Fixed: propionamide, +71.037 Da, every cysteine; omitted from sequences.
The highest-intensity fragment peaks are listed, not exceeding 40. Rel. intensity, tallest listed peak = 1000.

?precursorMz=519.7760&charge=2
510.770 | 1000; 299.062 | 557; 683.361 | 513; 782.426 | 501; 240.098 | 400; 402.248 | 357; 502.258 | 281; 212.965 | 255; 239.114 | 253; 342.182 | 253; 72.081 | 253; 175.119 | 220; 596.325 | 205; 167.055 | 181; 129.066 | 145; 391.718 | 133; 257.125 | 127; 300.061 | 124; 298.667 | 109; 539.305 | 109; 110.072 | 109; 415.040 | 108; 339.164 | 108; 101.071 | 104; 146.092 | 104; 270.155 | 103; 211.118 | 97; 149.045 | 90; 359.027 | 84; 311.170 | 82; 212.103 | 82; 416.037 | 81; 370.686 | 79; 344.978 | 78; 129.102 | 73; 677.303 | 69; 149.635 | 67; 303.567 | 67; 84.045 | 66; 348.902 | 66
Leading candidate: QQVSGHGGLR
Reliability: near certain, 99%
Modified residues: none
Chemical formula: C42H71N17O14
Mass error: +0.8 ppm
Explained intensity: 65%
From protein: NADH dehydrogenase [ubiquinone] 1 alpha subcomplex subunit 12 (NDUFA12, O97725)
Protein's organism: Bos taurus
Measured neutral mass: 1037.537 Da
Termini: one end was not made by the enzyme
Stretches of unproven order: G7-L9
Annotated peaks: 72.08: immonium V, 84.05: immonium Q-NH3, 101.07: a1, 110.07: immonium H, 175.12: y1, 239.11: b2-H2O, 240.10: b2-NH3, 257.13: b2, 270.16: y5++, 298.67: y6++, 339.16: b3-NH3, 342.18: y7++, 391.72: y8++, 402.25: y4, 510.77: precursor-H2O++, 539.31: y5, 596.33: y6, 677.30: b7-NH3, 683.36: y7, 782.43: y8

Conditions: Sample organism: Bos taurus. The enzyme used for digestion was trypsin. Data were collected on Q Exactive HF.